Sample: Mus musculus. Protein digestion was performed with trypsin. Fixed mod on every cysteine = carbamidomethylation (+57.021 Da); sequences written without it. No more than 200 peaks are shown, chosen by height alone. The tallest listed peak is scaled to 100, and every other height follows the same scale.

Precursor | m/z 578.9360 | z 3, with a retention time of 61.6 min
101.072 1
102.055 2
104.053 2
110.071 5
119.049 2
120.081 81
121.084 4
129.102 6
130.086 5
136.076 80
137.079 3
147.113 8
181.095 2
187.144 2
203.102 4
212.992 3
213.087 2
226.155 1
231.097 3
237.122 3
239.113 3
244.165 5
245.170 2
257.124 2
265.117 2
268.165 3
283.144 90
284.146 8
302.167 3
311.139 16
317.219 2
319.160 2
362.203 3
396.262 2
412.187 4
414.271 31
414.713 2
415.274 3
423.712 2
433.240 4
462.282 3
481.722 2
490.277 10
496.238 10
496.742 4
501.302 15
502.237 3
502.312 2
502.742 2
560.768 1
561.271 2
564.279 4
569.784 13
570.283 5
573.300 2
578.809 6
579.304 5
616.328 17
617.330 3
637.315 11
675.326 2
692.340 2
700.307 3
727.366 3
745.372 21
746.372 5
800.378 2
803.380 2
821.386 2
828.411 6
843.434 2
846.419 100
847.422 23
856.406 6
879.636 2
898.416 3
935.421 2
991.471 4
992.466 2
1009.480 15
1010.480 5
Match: RFSVM(ox)YNEQMASQK, confident
Modified residues: oxidation on M5
Elemental formula: C73H115N21O24S2
Precursor mass error: -0.2 ppm
Share of listed intensity explained: 32%
Bond coverage: 9 of 13
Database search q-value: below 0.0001
Organism: Mus musculus
Order taken from the database: R1-V4, S12-Q13
Peaks accounted for: 120.081 imm. F; 136.076 imm. Y; 637.315 b(5); 490.277 b(4); 147.113 y(1); 129.102 y(1)-H2O; 130.086 y(1)-NH3; 564.279 y(5); 433.240 y(4); 121.084 imm. F isotope; 362.203 y(3); 462.282 a(4); 137.079 imm. Y isotope; 104.053 imm. M; 692.340 y(6); 821.386 y(7); 102.055 imm. E; 800.378 b(6); 935.421 y(8); 319.160 b(5)++; 101.072 imm. Q
Further peaks fit a co-eluting peptide: FYTEDSPGLK, 2+, precursor 578.78. Ions: 311.139 b(2); 317.219 y(3); 412.187 b(3); 414.271 y(4); 501.302 y(5); 616.328 y(6); 745.372 y(7); 846.419 y(8); 1009.480 y(9)